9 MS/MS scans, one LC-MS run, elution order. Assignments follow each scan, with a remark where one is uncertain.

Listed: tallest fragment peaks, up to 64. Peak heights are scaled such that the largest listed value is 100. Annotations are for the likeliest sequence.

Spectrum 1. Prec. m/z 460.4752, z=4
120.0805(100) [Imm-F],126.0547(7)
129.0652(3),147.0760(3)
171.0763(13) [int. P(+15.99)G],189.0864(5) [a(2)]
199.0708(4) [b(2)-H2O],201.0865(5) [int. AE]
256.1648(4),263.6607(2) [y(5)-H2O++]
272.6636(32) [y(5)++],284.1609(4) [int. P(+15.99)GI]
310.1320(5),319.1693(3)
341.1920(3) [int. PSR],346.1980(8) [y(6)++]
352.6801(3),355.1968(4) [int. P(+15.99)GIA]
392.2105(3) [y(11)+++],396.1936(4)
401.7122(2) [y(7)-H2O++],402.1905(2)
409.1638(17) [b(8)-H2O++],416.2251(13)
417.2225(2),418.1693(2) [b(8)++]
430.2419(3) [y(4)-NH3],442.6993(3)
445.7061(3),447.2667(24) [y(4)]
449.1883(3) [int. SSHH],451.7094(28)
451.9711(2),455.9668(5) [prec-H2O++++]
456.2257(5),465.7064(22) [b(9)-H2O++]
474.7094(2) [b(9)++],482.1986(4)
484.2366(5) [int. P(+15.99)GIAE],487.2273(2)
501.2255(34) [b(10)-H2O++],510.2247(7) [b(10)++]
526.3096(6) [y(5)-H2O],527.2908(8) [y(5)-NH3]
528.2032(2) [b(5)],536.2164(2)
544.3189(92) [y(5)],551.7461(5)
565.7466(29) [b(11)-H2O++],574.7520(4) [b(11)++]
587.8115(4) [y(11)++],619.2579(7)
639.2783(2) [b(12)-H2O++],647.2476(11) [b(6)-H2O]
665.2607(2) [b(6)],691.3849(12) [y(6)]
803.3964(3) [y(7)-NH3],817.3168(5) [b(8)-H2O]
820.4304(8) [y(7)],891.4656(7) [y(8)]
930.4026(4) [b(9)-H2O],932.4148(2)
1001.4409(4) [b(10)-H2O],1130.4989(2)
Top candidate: ESSSHHP(+15.99)GIAEFPSRGK
How sure: 0.75
Lower-ranked matches: none of these - 0.25

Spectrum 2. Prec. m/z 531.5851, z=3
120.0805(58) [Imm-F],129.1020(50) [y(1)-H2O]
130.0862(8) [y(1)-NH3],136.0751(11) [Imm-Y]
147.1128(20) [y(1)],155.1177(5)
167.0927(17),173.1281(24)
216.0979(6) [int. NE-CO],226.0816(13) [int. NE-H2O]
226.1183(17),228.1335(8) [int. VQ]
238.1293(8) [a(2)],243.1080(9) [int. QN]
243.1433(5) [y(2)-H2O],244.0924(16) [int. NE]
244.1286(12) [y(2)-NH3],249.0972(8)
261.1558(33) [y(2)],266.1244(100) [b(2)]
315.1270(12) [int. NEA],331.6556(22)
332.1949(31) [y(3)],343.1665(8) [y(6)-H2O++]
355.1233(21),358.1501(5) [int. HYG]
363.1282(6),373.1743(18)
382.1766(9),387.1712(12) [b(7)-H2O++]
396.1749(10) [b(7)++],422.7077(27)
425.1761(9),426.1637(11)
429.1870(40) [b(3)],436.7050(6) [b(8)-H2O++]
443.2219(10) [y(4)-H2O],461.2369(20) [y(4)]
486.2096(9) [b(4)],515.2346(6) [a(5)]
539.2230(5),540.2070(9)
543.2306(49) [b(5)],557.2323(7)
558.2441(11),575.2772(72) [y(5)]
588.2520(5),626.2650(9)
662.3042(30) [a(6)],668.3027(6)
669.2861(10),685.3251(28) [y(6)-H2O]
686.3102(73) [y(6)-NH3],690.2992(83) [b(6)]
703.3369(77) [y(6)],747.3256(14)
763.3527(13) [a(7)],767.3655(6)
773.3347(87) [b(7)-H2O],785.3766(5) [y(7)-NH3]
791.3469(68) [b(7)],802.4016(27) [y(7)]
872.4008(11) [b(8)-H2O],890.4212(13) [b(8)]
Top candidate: (+57.02)-AHYGGFTVQNEANK
How sure: 0.50
Lower-ranked matches: AH(+57.02)YGGFTVQNEANK - 0.25; none of these - 0.25

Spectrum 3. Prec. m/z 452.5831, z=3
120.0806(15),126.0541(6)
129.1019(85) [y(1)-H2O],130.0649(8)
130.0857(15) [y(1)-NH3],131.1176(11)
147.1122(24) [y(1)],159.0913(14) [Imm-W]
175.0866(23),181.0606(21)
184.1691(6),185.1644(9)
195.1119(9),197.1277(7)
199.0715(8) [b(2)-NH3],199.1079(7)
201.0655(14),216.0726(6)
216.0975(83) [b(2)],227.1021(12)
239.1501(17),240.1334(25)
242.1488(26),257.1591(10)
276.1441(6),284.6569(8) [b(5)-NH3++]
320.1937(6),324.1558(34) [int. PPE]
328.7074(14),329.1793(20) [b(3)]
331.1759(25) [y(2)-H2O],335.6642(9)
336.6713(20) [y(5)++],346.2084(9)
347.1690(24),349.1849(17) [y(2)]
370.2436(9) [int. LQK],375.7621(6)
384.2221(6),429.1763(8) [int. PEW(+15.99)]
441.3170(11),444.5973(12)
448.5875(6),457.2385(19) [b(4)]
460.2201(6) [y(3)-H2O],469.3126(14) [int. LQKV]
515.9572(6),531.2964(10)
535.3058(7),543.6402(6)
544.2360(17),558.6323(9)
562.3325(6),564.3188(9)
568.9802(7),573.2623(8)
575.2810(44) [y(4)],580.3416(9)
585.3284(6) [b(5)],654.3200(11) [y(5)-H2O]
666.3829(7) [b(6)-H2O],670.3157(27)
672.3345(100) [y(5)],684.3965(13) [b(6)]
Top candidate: SQLQKVPPEW(+15.99)K
How sure: 0.75
Lower-ranked matches: none of these - 0.25

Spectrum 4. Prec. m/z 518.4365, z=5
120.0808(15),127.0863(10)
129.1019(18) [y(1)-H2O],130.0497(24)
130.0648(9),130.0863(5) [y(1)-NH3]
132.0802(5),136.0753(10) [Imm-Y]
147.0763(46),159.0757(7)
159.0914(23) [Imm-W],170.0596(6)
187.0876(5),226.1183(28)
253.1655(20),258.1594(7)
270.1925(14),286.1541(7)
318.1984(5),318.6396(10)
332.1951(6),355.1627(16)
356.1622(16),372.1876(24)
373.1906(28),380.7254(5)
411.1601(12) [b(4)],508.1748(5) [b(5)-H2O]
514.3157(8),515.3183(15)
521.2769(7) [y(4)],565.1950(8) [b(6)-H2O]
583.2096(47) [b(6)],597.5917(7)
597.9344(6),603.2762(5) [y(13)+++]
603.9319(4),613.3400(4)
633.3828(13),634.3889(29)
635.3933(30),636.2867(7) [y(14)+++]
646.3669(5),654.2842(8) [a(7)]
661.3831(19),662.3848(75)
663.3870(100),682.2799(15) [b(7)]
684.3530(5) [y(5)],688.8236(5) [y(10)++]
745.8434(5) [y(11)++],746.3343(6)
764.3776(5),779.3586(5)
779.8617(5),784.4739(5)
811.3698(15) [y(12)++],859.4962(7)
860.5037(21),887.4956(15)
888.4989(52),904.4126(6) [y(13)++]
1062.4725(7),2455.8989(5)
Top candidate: HGTDDGVVWMNW(+15.99)KGSW(+31.99)YSMRK
How sure: 0.20
Lower-ranked matches: HGTDDGVVWMNWKGSW(+31.99)YSM(+15.99)RK - 0.15; none of these - 0.65

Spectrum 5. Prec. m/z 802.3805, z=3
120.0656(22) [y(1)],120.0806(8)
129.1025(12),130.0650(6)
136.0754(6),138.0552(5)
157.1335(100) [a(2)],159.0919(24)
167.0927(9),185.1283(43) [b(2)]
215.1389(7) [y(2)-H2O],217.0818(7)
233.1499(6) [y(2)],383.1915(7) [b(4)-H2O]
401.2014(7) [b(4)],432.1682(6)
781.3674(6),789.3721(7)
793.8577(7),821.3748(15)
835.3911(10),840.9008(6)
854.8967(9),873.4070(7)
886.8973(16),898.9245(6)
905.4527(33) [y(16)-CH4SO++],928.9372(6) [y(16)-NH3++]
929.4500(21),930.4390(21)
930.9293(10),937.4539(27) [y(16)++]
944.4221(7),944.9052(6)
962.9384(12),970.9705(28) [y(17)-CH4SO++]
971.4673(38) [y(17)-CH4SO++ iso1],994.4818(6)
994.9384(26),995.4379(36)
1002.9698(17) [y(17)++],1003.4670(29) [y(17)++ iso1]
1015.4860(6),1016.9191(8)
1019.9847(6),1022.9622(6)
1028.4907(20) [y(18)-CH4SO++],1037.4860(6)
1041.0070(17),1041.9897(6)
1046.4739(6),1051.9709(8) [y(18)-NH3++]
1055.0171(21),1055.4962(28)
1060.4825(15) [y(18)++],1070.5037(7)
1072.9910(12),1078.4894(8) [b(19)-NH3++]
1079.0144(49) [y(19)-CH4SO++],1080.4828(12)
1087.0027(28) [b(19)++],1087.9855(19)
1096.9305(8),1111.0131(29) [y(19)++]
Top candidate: ALTDMPQMRM(+15.99)ELERPGGNEIT
How sure: 0.50
Lower-ranked matches: ALTDMPQMRMELERP(+15.99)GGNEIT - 0.30; ALTDM(+15.99)PQMRMELERPGGNEIT - 0.05; none of these - 0.15

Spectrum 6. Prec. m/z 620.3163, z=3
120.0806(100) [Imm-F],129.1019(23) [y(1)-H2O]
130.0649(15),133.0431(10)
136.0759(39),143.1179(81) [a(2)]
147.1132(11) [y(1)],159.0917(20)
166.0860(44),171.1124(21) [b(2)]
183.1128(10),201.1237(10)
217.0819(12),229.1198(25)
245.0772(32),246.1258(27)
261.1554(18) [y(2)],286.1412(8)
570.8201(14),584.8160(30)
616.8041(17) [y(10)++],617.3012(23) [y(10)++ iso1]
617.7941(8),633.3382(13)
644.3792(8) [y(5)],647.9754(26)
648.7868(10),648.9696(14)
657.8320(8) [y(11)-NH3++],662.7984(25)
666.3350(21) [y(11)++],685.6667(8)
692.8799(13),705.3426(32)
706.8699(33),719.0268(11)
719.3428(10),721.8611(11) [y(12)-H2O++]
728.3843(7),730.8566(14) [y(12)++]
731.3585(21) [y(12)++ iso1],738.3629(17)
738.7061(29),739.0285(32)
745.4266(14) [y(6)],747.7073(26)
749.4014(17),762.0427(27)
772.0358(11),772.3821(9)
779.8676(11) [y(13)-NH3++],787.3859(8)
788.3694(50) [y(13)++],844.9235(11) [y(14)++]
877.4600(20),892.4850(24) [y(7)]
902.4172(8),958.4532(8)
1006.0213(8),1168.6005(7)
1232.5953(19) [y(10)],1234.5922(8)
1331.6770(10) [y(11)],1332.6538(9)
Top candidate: GLIDEVN(-17.03)QDFTNRINK
How sure: 0.45
Lower-ranked matches: GLIDEVNQ(-17.03)DFTNRINK - 0.25; none of these - 0.30

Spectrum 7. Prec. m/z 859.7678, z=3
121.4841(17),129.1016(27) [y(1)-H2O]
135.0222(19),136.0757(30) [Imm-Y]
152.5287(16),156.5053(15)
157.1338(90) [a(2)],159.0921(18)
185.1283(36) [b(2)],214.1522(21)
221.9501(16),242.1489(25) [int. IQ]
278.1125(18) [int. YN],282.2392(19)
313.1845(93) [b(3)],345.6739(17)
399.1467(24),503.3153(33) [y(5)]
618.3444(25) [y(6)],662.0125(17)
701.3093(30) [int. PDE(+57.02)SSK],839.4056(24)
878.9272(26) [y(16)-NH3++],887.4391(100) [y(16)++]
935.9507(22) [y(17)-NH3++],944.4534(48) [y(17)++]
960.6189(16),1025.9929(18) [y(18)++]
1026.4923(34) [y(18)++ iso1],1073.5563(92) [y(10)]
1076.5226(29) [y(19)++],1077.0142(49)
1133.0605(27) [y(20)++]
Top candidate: AIQLTYNPDE(+57.02)SSKPNMIDAATLK
How sure: 0.20
Lower-ranked matches: AIQLTYNPDESSK(+57.02)PNMIDAATLK - 0.10; AIQLTYNPD(+57.02)ESSKPNMIDAATLK - 0.05; none of these - 0.65

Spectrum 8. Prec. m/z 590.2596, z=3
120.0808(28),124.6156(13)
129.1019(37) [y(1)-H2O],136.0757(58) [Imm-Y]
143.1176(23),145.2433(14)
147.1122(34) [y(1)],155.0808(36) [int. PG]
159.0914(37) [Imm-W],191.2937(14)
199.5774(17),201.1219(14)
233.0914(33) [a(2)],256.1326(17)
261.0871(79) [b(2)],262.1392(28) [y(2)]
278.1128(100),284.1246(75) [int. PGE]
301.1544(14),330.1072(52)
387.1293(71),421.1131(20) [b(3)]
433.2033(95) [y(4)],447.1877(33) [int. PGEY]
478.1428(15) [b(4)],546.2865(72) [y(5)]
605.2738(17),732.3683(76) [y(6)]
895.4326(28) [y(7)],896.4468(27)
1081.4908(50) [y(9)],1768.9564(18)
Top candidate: N(-17.03)YC(+57.02)GLPGEYWLGNDK
How sure: 0.70
Lower-ranked matches: none of these - 0.30

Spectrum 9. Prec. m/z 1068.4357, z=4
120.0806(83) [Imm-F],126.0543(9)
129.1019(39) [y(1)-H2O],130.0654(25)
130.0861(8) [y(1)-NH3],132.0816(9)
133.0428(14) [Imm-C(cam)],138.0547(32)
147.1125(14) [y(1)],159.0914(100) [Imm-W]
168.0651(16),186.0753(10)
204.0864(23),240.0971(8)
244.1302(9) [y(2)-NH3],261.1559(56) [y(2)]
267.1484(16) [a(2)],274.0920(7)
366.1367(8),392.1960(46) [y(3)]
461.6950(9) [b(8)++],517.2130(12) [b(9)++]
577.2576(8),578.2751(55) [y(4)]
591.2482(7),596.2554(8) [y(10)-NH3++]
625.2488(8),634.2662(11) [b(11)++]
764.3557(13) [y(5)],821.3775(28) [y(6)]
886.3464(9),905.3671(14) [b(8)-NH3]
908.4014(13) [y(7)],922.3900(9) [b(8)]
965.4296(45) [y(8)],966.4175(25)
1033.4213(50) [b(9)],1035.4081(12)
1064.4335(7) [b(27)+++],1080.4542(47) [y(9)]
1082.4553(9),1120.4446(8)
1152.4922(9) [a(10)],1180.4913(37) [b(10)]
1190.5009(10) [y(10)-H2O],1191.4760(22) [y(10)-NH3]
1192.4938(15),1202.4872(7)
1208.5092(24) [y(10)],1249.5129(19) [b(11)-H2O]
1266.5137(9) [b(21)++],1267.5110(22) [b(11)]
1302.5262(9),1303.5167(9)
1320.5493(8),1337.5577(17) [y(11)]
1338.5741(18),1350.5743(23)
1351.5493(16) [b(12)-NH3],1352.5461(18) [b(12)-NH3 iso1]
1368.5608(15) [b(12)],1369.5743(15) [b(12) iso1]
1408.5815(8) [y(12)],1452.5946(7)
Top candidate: FFTSHNGMQ(-17.03)FSTWDNDNDKFEGNC(+57.02)AEQDGSGWWMNK
How sure: 0.45
Lower-ranked matches: FFTSHN(-17.03)GMQFSTWDNDNDKFEGNC(+57.02)AEQDGSGWWMNK - 0.25; none of these - 0.30

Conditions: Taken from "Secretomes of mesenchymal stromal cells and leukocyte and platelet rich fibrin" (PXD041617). Sample origin: Homo sapiens. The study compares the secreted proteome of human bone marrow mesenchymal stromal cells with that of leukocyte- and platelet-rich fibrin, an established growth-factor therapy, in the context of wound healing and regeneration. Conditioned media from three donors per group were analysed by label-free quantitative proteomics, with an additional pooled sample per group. Conditioned media (48 h supplement-free culture or L-PRF), 3 kDa ultrafiltration, BCA assay, 10 µg protein trypsin digested; 0.5 µg peptides on Ultimate 3000 nano-LC with Orbitrap Exploris 480, label-free quantitation. The sample: material: L-PRF conditioned medium; extract: conditioned medium, 3 kDa ultrafiltration. Peptides were produced with trypsin as the protease. Fragmentation was carried out by HCD.